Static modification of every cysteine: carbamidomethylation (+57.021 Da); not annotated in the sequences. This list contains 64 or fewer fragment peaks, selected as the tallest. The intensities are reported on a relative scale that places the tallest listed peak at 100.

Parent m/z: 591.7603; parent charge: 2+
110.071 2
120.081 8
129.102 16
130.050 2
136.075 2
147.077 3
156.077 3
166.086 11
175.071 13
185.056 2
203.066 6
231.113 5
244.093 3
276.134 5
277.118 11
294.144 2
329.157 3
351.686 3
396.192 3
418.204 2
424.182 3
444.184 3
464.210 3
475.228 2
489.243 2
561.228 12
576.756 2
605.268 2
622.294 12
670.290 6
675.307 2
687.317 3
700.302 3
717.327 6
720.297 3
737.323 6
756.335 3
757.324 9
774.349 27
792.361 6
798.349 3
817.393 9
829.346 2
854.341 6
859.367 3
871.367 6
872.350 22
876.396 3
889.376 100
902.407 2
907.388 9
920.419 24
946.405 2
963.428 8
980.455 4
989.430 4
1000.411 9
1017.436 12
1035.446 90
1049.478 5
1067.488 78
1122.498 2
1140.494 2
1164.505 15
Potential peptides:
  DSSRDRGDQF (0.99)
Modified residues: none | Calculated mass: 1181.5061 Da | Residues the ladder does not order: S3-R4
Annotated peaks: 120.081 [F immonium]; 166.086 [y1]; 175.071 [a2]; 185.056 [b2-H2O]; 203.066 [b2]; 244.093 [internal-DQ]; 276.134 [y2-H2O]; 277.118 [y2-NH3]; 294.144 [y2]; 329.157 [internal-DRG]; 444.184 [internal-DRGD]; 561.228 [b5]; 605.268 [y5-NH3]; 622.294 [y5]; 700.302 [b6-NH3]; 717.327 [b6]; 720.297 [y6-NH3]; 737.323 [y6]; 756.335 [b7-H2O]; 757.324 [b7-NH3]; 774.349 [b7]; 871.367 [b8-H2O]; 872.350 [b8-NH3]; 876.396 [y7-NH3]; 889.376 [b8]; 963.428 [y8-NH3]; 980.455 [y8]; 1000.411 [b9-NH3]; 1017.436 [b9]; 1049.478 [y9-H2O]; 1067.488 [y9]

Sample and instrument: The sample analysed here came from Caenorhabditis elegans. Conditions of this sample: strain: syp-4::ha(ie29); gfp::cosa-1(meIs8); genotype: HA-tagged SYP-4, GFP-tagged COSA-1; material: meiotic nuclei from germline; time: young adult (48 hours after L1); medium: peptone-enriched nematode growth medium with E. coli OP50; treatment: bait: anti-HA antibody (SYP-4::HA); extract: anti-HA immunoprecipitation, in-gel digestion. The proteins were cleaved with chymotrypsin.